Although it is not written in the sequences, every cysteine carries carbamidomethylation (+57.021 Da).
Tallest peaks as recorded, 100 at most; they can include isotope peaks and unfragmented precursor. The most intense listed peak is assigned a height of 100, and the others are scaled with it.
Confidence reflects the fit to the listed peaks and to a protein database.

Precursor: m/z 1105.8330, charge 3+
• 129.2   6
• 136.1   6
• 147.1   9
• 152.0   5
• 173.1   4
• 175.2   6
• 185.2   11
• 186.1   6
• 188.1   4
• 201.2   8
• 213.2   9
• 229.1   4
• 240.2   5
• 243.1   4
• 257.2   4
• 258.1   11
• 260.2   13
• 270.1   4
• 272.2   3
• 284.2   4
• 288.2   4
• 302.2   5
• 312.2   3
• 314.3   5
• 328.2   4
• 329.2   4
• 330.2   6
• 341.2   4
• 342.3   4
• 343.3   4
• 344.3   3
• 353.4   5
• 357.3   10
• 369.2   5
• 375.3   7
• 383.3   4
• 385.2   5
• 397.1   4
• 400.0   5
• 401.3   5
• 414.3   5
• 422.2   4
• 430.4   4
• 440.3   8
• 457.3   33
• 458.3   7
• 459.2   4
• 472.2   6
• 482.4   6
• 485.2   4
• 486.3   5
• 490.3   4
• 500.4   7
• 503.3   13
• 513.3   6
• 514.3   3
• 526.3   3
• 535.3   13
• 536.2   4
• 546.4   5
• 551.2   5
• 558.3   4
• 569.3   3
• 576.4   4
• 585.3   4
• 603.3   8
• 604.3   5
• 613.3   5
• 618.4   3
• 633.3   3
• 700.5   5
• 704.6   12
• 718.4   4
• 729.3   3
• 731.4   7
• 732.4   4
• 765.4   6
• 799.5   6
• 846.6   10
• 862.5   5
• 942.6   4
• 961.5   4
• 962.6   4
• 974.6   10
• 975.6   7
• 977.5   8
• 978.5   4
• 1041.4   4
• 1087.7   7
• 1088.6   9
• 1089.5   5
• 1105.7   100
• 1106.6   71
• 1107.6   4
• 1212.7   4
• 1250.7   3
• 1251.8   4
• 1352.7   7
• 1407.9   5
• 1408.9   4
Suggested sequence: GQNNVQGACDM[+15.9949]GALPDTYPGYQYVKDPANR (confidence 0.90)
Chemical formula: C140H211N41O49S2
Mass error: +1.5 ppm
Backbone bonds with an ion: 9 of 29
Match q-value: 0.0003
Protein: Formate dehydrogenase H (fdhF, P07658)
Location: 334-363
Precursor neutral mass: 3314.477 Da
Peak labels: 175.2: y1, 457.3: y4, 700.5: y6, 799.5: y7, 1407.9: y12, 704.6: y12 2+, 942.6: y16 2+, 414.3: b4, 513.3: b5, 765.4: b15 2+, 397.1: b4-NH3, 136.1: immonium Y, 458.3: y4 iso1, 1408.9: y12 iso1

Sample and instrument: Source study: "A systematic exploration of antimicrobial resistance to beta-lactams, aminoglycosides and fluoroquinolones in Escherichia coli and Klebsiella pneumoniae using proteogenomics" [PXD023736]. The sample was prepared from Escherichia coli. Sample details: material: cell pellet; medium: Mueller-Hinton II broth; time: overnight culture. Enzyme used for proteolysis: trypsin. Tandem mass spectra were obtained on Orbitrap Fusion Lumos by means of HCD fragmentation. Fragment m/z values are accurate only to about 0.5.